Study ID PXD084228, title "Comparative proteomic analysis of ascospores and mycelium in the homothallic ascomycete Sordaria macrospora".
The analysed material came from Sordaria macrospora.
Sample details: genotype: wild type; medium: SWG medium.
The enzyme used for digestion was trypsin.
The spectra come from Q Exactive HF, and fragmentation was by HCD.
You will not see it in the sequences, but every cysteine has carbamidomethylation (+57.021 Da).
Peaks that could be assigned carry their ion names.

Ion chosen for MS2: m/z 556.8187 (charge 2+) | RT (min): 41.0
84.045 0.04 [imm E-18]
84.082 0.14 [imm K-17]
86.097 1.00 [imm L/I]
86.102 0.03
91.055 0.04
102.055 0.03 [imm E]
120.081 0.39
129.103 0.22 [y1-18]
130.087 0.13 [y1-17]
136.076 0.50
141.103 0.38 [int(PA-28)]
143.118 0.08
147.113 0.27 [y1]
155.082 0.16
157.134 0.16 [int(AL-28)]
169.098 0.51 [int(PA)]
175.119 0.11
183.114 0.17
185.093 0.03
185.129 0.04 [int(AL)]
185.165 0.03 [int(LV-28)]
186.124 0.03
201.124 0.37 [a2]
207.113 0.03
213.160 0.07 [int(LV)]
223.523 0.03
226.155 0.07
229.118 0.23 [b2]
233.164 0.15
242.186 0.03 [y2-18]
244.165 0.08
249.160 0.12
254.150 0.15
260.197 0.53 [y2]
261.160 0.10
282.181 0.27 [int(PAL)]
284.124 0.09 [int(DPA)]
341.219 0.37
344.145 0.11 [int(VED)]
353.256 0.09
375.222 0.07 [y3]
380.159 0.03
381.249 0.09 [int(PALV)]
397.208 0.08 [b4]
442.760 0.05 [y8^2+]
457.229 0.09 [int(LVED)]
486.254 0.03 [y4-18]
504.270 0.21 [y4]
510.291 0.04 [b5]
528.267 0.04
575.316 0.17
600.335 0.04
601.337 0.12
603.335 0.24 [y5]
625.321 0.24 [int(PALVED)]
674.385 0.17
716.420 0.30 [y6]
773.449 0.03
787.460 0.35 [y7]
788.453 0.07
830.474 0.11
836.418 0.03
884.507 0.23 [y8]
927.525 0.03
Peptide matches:
- IDPALVEDIK [near certain]
Formula: C50H85N11O17; Monoisotopic mass: 1111.6125 Da; Matched intensity: 65%; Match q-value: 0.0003; Protein match: acetyl-CoA C-acyltransferase (SMACR_03432, A0A8S8ZM99); Protein's organism: Sordaria macrospora; Neutral mass: 1111.623 Da; Residues the ladder does not order: I1-D2